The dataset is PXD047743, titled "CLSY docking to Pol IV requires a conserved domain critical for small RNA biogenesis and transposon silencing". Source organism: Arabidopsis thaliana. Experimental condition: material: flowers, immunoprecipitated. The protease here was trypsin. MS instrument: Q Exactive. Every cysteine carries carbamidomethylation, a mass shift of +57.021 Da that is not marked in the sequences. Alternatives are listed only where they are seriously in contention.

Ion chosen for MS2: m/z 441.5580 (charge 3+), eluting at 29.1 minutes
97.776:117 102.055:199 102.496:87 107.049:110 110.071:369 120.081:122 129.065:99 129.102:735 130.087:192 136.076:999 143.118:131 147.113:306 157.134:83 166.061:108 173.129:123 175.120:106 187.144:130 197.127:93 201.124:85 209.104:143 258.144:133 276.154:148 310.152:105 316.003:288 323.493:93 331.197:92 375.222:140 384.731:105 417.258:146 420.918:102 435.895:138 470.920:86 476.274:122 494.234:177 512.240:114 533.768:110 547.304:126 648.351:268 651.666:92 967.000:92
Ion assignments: 147.11 is y1 +K, 276.15 is y2 +E, 375.22 is y3 +V, 476.27 is y4 +T, 547.30 is y5 +A, 648.35 is y6 +T, 209.10 is b2 +AH, 310.15 is b3 +T, 512.24 is b5 +TT, 129.10 is y1-18, 130.09 is y1-17, 258.14 is y2-18, 494.23 is b5-18, 173.13 is int TV-28, 201.12 is int TV, 102.06 is imm E, 110.07 is imm H, 136.08 is imm Y
Plausible peptides:
- AHTTTYTATVEK 99%
Modified residues: none; Calculated mass: 1321.6514 Da; Precursor mass error: +0.6 ppm; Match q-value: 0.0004; Measured neutral mass: 1321.652 Da; Stretches of unproven order: A1-H2